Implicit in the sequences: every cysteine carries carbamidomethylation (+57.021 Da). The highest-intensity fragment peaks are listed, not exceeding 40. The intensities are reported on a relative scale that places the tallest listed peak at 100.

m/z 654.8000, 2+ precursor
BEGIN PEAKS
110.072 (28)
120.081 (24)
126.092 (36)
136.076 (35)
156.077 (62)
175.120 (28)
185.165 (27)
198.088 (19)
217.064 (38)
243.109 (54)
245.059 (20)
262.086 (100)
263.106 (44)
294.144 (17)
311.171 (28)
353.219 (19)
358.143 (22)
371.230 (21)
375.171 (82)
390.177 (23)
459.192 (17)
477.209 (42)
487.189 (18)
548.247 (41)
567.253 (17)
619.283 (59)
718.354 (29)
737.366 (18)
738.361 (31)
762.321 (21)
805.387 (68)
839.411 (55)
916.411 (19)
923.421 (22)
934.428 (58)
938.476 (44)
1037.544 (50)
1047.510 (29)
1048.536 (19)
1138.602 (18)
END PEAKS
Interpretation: M[Oxidation]NLESVAASFSH, probability 0.99
Monoisotopic mass: 1307.5816 Da | Mass error: +2.9 ppm | Share of listed intensity explained: 59% | Bond coverage: 10 of 11 | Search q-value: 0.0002 | Precursor neutral mass: 1307.585 Da | Peptide ends: one end was not made by the enzyme | Residues the ladder does not order: M1-N2
Peak labels: b2 = 262.086, b3 = 375.171, y8 = 805.387, y1 = 156.077, y6 = 619.283, y9 = 934.428, y2 = 243.109, y4 = 477.209, y5 = 548.247, y10 = 1047.510, y7 = 718.354, b3-CH4SO = 311.171, imm(H) = 110.072, imm(F) = 120.081, y3 = 390.177, b3-NH3 = 358.143, b2-NH3 = 245.059, y9-H2O = 916.411, b2-CH4SO = 198.088, b4-NH3 = 487.189

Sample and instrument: Sample: Moorella thermoacetica ATCC 39073. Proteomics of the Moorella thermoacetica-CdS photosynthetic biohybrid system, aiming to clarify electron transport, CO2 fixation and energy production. The digest was prepared with trypsin. The measurements used Orbitrap Fusion Lumos as the mass spectrometer and HCD for fragmentation.